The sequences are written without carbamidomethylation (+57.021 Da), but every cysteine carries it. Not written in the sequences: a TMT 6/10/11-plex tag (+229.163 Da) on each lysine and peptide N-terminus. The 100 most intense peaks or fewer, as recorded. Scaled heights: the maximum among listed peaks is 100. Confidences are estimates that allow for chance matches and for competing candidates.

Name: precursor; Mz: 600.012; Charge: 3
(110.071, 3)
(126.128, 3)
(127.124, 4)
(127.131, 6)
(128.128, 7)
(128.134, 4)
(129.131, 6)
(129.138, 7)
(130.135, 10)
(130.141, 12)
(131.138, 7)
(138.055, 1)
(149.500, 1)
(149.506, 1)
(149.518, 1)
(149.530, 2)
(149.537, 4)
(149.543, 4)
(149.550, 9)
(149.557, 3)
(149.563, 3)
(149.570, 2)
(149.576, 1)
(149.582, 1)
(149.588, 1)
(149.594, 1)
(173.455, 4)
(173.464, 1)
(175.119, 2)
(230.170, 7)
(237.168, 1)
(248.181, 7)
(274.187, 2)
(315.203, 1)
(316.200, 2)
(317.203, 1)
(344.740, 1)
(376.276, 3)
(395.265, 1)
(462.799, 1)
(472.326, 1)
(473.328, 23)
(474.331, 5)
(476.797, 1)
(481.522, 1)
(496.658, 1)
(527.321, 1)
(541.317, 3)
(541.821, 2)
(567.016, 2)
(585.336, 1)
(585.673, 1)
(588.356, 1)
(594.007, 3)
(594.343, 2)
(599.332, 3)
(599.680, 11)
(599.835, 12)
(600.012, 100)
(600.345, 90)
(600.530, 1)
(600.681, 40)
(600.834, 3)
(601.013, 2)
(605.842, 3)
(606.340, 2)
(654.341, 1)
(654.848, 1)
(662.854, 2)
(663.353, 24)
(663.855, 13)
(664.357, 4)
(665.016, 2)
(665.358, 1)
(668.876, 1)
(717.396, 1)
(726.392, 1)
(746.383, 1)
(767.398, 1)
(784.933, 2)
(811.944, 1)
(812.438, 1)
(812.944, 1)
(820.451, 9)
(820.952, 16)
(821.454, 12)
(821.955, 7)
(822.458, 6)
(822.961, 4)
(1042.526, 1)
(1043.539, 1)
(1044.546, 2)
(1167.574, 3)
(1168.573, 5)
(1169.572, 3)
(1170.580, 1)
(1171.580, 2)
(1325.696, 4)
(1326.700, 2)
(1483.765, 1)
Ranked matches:
  TKTYEEDPK	99%
Modified residues: only the fixed ones | Calculated monoisotopic mass: 1797.0129 Da | Bond coverage: 7 of 8 | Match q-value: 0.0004 | Taxon: Homo sapiens | Neutral mass: 1797.014 Da | Residues whose order the peaks leave open: T1-K2
Explained peaks:
m/z 126.128: reporter
m/z 127.124: reporter
m/z 127.131: reporter
m/z 128.128: reporter
m/z 128.134: reporter
m/z 129.131: reporter
m/z 129.138: reporter
m/z 130.135: reporter
m/z 130.141: reporter
m/z 131.138: reporter
m/z 230.170: whole tag
m/z 237.168: y2^2+
m/z 344.740: b2^2+
m/z 376.276: y1
m/z 395.265: b3^2+
m/z 473.328: y2
m/z 474.331: y2 isotope
m/z 476.797: b4^2+
m/z 541.317: b5^2+
m/z 541.821: b5^2+ isotope
m/z 588.356: y3
m/z 594.007: precursor-18^3+
m/z 594.343: precursor-18^3+ isotope
m/z 600.012: precursor^3+
m/z 600.345: precursor^3+ isotope
m/z 600.681: precursor^3+ 2nd isotope
m/z 601.013: precursor^3+ 3rd isotope
m/z 605.842: b6^2+
m/z 606.340: b6^2+ isotope
m/z 663.353: b7^2+
m/z 663.855: b7^2+ isotope
m/z 664.357: b7^2+ 2nd isotope
m/z 717.396: y4
m/z 1325.696: b7
m/z 1326.700: b7 isotope

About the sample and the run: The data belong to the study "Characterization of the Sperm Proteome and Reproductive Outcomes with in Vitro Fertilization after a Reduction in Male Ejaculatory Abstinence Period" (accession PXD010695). Organism(s): Homo sapiens. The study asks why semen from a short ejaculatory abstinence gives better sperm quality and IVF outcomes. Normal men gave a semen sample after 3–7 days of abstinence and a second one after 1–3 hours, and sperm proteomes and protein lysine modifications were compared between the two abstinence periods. Conditions of this sample: material: sperm from semen; clinical group: normal. Proteins were proteolysed with trypsin. Fragmentation: HCD; instrument: Orbitrap Fusion.